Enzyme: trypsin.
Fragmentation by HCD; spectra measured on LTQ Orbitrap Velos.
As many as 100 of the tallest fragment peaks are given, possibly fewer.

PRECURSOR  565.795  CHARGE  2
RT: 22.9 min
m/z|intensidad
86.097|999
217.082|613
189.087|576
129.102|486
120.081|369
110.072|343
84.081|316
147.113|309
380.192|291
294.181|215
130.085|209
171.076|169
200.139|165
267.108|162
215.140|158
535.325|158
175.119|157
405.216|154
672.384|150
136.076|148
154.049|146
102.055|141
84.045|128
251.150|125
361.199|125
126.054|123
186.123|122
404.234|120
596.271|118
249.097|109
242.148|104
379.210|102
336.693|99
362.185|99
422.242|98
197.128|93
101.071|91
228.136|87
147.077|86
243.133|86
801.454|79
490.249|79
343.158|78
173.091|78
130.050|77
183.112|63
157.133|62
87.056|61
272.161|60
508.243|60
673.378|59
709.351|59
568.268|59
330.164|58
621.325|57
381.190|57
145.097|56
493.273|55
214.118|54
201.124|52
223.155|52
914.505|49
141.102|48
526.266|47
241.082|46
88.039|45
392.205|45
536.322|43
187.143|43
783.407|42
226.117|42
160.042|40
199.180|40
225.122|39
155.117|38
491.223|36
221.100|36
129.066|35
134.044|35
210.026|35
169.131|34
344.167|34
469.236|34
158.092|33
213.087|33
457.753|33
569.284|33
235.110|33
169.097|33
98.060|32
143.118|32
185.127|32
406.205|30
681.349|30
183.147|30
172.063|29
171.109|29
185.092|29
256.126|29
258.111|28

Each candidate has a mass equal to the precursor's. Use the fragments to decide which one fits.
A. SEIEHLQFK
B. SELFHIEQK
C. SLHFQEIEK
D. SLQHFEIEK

A
The b and y ion matches total 12 for A, 5 for B, 3 for C and 2 for D.

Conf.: 99%
Peaks accounted for:
m/z 147.113: y1
m/z 294.181: y2
m/z 422.242: y3
m/z 535.325: y4
m/z 672.384: y5
m/z 336.693: y5 2+
m/z 914.505: y7
m/z 457.753: y7 2+
m/z 217.082: b2
m/z 330.164: b3
m/z 596.271: b5
m/z 709.351: b6
m/z 129.102: y1-H2O
m/z 130.085: y1-NH3
m/z 405.216: y3-NH3
m/z 783.407: y6-H2O
m/z 392.205: y6-H2O 2+
m/z 189.087: a2
m/z 568.268: a5
m/z 215.140: int EI-CO
m/z 223.155: int HL-CO
m/z 225.122: int EI-H2O
m/z 242.148: int LQ
m/z 243.133: int EI
m/z 249.097: int EH-H2O
m/z 251.150: int HL
m/z 267.108: int EH
m/z 379.210: int HLQ
m/z 380.192: int IEH
m/z 84.045: immonium E-H2O
m/z 84.081: immonium K-NH3
m/z 86.097: immonium L/I
m/z 101.071: immonium Q
m/z 102.055: immonium E
m/z 110.072: immonium H
m/z 120.081: immonium F